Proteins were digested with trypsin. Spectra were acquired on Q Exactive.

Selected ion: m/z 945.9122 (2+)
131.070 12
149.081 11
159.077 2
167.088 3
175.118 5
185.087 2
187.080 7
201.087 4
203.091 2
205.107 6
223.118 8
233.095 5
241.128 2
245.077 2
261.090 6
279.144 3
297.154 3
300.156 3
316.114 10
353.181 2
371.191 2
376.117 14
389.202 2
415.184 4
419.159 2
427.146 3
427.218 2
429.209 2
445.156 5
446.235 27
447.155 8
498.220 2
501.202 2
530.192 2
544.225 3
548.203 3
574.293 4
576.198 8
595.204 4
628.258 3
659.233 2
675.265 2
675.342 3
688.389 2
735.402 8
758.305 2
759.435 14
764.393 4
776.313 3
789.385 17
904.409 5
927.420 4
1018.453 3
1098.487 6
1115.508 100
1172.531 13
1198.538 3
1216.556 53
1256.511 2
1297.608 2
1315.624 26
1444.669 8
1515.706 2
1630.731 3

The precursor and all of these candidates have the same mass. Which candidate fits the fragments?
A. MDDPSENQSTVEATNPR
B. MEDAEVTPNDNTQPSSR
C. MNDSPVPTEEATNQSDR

B (MEDAEVTPNDNTQPSSR). Match counts for b and y ions: 1 for A, 19 for B and 1 for C.

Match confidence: almost certain
Interpreted peaks: 175.118 y1, 201.087 internal AE, 233.095 a2, 245.077 internal ED, 261.090 b2, 300.156 internal AEV, 316.114 internal EDA, 376.117 b3, 415.184 internal DAEV, 419.159 a4, 427.218 internal EVTP, 429.209 y4-NH3, 445.156 internal EDAE, 446.235 y4, 447.155 b4, 548.203 a5, 574.293 y5, 576.198 b5, 675.265 b6, 675.342 y6, 758.305 b7-H2O, 776.313 b7, 789.385 y7, 904.409 y8, 1018.453 y9, 1098.487 y10-NH3, 1115.508 y10, 1198.538 y11-H2O, 1216.556 y11, 1297.608 y12-H2O, 1315.624 y12, 1444.669 y13, 1515.706 y14, 1630.731 y15